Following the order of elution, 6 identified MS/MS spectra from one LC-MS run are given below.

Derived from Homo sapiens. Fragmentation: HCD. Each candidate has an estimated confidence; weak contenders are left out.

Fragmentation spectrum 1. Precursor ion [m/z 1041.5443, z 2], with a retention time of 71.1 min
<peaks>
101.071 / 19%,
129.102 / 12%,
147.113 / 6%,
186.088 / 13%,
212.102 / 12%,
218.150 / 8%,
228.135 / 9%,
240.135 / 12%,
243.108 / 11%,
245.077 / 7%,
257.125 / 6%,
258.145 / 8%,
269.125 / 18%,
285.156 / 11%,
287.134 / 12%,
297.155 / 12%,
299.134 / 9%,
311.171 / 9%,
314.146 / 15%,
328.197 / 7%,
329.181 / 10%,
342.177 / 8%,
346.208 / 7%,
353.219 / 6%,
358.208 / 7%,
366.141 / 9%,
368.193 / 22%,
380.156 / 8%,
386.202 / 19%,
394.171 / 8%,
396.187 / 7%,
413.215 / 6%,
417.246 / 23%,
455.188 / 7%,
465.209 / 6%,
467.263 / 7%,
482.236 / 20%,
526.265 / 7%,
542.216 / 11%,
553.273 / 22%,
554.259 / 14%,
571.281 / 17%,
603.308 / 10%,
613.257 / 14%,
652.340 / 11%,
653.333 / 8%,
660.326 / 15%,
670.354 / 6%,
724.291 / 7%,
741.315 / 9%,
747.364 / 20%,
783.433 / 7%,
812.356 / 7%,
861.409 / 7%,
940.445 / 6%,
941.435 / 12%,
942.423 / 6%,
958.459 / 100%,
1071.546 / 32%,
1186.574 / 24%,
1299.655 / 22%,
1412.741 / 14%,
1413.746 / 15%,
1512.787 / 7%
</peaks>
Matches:
#1 VGQGASAVLLDLPNSGGEAQAK: 99%
PTMs: none; Elemental formula: C88H148N26O32; Error: -0.6 ppm; Bonds covered: 17 of 21; Protein: 3-hydroxyacyl-CoA dehydrogenase type-2 (HSD17B10, Q99714); Protein positions: 31-52; Stretches of unproven order: V1-Q3, S6-A7, G17-E18
Fragment annotation: y1 = 147.11, y2 = 218.15, y3 = 346.21, y4 = 417.25, y6 = 603.31, y7 = 660.33, y8 = 747.36, y9 = 861.41, y10 = 958.46, y11 = 1071.55, y12 = 1186.57, y13 = 1299.66, y14 = 1412.74, b3 = 285.16, b4 = 342.18, b5 = 413.22, b7 = 571.28, b8 = 670.35, b9 = 783.43, y3-H2O = 328.20, y3-NH3 = 329.18, y10-H2O = 940.45, y10-NH3 = 941.44, b5-NH3 = 396.19, b6-H2O = 482.24, b7-H2O = 553.27, b7-NH3 = 554.26, b8-H2O = 652.34, a2 = 129.10, internal GQ = 186.09, internal PN = 212.10, internal SAV-H2O = 240.14, internal GQG = 243.11, internal QGA = 257.13, internal SAV = 258.15, internal GASA = 287.13, internal PNS = 299.13, internal GQGA = 314.15, imm(Q) = 101.07, y14 M+1 = 1413.75

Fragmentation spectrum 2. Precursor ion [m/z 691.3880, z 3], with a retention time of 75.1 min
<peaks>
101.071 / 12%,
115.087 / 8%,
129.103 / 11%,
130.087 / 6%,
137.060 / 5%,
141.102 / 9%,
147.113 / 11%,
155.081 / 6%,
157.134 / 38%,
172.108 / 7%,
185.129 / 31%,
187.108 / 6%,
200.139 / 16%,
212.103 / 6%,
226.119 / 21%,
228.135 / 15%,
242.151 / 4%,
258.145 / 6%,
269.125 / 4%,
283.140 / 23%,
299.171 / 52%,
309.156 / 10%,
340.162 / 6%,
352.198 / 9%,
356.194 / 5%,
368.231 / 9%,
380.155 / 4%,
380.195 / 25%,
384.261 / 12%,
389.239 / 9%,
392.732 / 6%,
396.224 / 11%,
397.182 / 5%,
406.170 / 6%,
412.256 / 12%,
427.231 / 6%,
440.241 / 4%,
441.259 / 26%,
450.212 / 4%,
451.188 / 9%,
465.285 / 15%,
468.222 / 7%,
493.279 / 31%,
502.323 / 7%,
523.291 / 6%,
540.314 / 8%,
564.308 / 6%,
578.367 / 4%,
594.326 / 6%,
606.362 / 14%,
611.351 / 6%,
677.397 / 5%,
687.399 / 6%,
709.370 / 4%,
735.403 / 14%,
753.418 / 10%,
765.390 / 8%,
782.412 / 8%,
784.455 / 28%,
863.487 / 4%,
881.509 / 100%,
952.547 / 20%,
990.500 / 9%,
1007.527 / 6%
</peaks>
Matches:
#1 ALNIQANGPQIAPPNAILEK: 99%
PTMs: none; Elemental formula: C92H154N26O28; Error: -0.2 ppm; Bonds covered: 14 of 19; Protein: Ceramide synthase 6 (CERS6, Q6ZMG9); Protein positions: 66-85; Stretches of unproven order: A1-L2, N7-G8, P9-Q10, N15-A16, L18-E19
Fragment annotation: y1 = 147.11, y3 = 389.24, y4 = 502.32, y6 = 687.40, y7 = 784.46, y7^2 = 392.73, y8 = 881.51, y8^2 = 441.26, y9 = 952.55, b2 = 185.13, b3 = 299.17, b4 = 412.26, b5 = 540.31, b6 = 611.35, b8 = 782.41, b10 = 1007.53, y1-H2O = 129.10, y1-NH3 = 130.09, y2-H2O = 258.15, b5-NH3 = 523.29, b6-NH3 = 594.33, b8-NH3 = 765.39, b10-NH3 = 990.50, a2 = 157.13, a4 = 384.26, internal GP = 155.08, internal LN-CO = 200.14, internal PN = 212.10, internal PQ = 226.12, internal LN = 228.14, internal IQ = 242.15, internal NGP = 269.13, internal GPQ = 283.14, internal PPN = 309.16, internal ANGP = 340.16, internal NIQ = 356.19, internal APPN = 380.20, internal GPQI = 396.22, internal NGPQ = 397.18, internal NIQA = 427.23, internal PPNAI = 493.28, internal PPNAIL = 606.36, imm(Q) = 101.07

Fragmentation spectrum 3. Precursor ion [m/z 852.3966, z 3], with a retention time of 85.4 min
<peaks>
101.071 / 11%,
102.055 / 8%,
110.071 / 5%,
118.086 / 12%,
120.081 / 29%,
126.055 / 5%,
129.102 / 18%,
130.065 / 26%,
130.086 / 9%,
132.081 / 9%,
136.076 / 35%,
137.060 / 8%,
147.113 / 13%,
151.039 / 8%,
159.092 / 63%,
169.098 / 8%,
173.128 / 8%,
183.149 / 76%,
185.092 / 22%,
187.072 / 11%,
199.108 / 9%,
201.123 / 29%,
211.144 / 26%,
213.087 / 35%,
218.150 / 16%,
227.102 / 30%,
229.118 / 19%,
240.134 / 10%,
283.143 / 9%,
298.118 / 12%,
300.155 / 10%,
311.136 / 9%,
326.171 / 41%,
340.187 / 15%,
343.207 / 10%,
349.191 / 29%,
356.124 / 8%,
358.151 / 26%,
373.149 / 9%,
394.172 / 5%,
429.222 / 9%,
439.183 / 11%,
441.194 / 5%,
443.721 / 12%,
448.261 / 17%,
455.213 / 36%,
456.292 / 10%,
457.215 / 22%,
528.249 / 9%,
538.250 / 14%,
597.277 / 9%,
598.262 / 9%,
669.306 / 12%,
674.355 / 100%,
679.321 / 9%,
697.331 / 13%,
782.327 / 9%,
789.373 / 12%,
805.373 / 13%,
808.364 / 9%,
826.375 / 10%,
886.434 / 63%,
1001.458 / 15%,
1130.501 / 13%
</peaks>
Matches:
#1 WGNVGTVEWADPIEDPDPEVMAK: 99%
PTMs: none; Elemental formula: C114H167N27O38S; Error: -0.2 ppm; Bonds covered: 11 of 22; Protein: Heterogeneous nuclear ribonucleoprotein Q (SYNCRIP, O60506); Protein positions: 314-336; Stretches of unproven order: W1-N3, G5-I13, P18-E19
Fragment annotation: y1 = 147.11, y2 = 218.15, y3 = 349.19, y4 = 448.26, y6 = 674.36, y7 = 789.37, y8 = 886.43, y8^2 = 443.72, y9 = 1001.46, y10 = 1130.50, b3 = 358.15, b4 = 457.22, y1-H2O = 129.10, y1-NH3 = 130.09, y2-NH3 = 201.12, b6-H2O = 597.28, b6-NH3 = 598.26, b7-NH3 = 697.33, b8-NH3 = 826.38, a4 = 429.22, internal PI-CO = 183.15, internal DP-CO = 185.09, internal AD = 187.07, internal PE-CO = 199.11, internal PI = 211.14, internal DP = 213.09, internal PE = 227.10, internal VE = 229.12, internal DPI = 326.17, internal PIE = 340.19, internal WAD = 373.15, internal PDPE = 439.18, internal DPIE = 455.21, internal PEVMA = 528.25, internal PDPEV = 538.25, imm(E) = 102.06, imm(W) = 159.09

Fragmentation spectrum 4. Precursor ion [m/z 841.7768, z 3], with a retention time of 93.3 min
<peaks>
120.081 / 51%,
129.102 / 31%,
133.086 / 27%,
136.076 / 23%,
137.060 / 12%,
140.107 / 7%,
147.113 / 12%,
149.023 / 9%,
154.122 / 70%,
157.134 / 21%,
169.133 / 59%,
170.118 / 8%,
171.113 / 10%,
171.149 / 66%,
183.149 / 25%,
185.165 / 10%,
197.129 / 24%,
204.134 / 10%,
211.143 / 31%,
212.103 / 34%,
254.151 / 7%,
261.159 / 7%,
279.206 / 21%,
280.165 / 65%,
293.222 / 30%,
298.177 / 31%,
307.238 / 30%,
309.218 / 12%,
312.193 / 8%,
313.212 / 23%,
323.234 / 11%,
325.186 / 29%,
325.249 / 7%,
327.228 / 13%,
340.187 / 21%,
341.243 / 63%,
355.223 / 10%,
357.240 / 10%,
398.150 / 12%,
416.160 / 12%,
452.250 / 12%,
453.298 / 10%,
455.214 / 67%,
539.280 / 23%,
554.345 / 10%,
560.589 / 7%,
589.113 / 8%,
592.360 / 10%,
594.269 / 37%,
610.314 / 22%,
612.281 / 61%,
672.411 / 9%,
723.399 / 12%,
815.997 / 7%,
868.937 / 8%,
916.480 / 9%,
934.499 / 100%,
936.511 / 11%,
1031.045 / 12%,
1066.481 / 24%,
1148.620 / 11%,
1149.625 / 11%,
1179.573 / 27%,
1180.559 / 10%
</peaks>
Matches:
#1 C(+57.02)GPTPVPLEDLPVTLPNIASFTGK: 99%
PTMs: carbamidomethylation on C1; Elemental formula: C114H183N27O35S; Error: -0.2 ppm; Bonds covered: 12 of 23; Protein: Leucine--tRNA ligase, mitochondrial (LARS2, Q15031); Protein positions: 467-490; Stretches of unproven order: C1-T4, P5-V6, P7-D10, P12-V13, T14-L15, P16-N17, F21-T22
Fragment annotation: y1 = 147.11, y2 = 204.13, y4 = 452.25, y5 = 539.28, y6 = 610.31, y7 = 723.40, y9 = 934.50, y11 = 1148.62, b4 = 416.16, b6 = 612.28, b10 = 1066.48, b11 = 1179.57, y1-H2O = 129.10, y9-H2O = 916.48, b4-H2O = 398.15, b6-H2O = 594.27, internal TPV-H2O = 280.17, internal TPV = 298.18, internal TLP = 312.19, internal LPN = 325.19, internal PLE = 340.19, internal PLED = 455.21, imm(F) = 120.08, y11 M+1 = 1149.63

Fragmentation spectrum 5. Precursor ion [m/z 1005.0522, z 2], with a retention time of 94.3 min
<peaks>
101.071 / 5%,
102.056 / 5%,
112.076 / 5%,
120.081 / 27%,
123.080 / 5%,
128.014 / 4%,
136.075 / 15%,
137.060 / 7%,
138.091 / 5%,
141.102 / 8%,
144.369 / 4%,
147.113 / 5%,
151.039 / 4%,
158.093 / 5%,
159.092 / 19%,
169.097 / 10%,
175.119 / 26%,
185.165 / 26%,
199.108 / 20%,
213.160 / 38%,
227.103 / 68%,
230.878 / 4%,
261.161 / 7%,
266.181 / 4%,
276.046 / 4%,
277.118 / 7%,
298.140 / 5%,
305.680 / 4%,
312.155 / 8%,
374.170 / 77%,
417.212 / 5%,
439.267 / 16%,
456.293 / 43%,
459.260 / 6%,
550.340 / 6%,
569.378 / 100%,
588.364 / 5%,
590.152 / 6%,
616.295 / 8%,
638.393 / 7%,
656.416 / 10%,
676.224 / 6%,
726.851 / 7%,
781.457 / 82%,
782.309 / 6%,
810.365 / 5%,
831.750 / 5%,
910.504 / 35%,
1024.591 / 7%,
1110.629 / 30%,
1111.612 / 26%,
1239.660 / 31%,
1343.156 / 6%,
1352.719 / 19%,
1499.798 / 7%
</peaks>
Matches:
#1 VLAPEFLESLEPDLPALR: 99%
PTMs: none; Elemental formula: C93H149N21O28; Error: +0.9 ppm; Bonds covered: 9 of 17; Protein: Long-chain fatty acid transport protein 3 (SLC27A3, Q5K4L6); Protein positions: 219-236; Stretches of unproven order: V1-L2, A3-E5, F6-L7, S9-L10, P12-D13, P15-L17
Fragment annotation: y1 = 175.12, y4 = 456.29, y5 = 569.38, y7 = 781.46, y8 = 910.50, y10 = 1110.63, y11 = 1239.66, y13 = 1499.80, b2 = 213.16, y1-NH3 = 158.09, y4-NH3 = 439.27, a2 = 185.17, internal AP-CO = 141.10, internal AP = 169.10, internal PE-CO = 199.11, internal PE = 227.10, internal FL = 261.16, internal EF = 277.12, internal APE = 298.14, internal PEF = 374.17, internal PEFLE = 616.30, imm(E) = 102.06, imm(F) = 120.08

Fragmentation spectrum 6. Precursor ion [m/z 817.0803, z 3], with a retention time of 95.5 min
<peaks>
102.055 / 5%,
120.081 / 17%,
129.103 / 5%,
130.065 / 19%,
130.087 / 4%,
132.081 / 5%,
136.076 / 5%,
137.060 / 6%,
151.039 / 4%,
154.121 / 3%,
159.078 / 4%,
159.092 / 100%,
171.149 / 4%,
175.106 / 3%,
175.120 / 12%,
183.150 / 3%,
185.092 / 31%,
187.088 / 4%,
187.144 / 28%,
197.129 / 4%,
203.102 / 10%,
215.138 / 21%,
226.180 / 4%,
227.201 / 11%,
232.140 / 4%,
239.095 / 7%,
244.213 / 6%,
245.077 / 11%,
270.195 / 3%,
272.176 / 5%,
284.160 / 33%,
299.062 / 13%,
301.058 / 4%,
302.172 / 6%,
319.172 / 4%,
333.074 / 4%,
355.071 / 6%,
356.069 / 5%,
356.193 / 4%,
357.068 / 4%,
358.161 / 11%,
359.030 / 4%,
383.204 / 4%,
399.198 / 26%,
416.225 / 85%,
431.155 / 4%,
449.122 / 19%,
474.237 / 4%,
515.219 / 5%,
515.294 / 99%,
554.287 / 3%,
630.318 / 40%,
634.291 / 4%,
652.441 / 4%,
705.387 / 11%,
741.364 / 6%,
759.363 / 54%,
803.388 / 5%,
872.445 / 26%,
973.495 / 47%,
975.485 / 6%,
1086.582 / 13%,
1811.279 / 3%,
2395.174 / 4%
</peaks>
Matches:
#1 TTVLNSGFLDEWLTLEDVPSGR: 99%
PTMs: none; Elemental formula: C109H169N27O37; Error: +0.7 ppm; Bonds covered: 12 of 21; Protein: Extended synaptotagmin-1 (ESYT1, Q9BSJ8); Protein positions: 739-760; Stretches of unproven order: L4-W12
Fragment annotation: y1 = 175.12, y2 = 232.14, y3 = 319.17, y4 = 416.23, y5 = 515.29, y6 = 630.32, y7 = 759.36, y8 = 872.45, y9 = 973.50, y10 = 1086.58, b2 = 203.10, b3 = 302.17, y4-NH3 = 399.20, y7-H2O = 741.36, b2-H2O = 185.09, b3-H2O = 284.16, b8-NH3 = 803.39, a2 = 175.11, internal LT-CO = 187.14, internal VP = 197.13, internal LT = 215.14, internal DE = 245.08, internal LDE = 358.16, internal DEW = 431.16, imm(E) = 102.06, imm(F) = 120.08, imm(W) = 159.09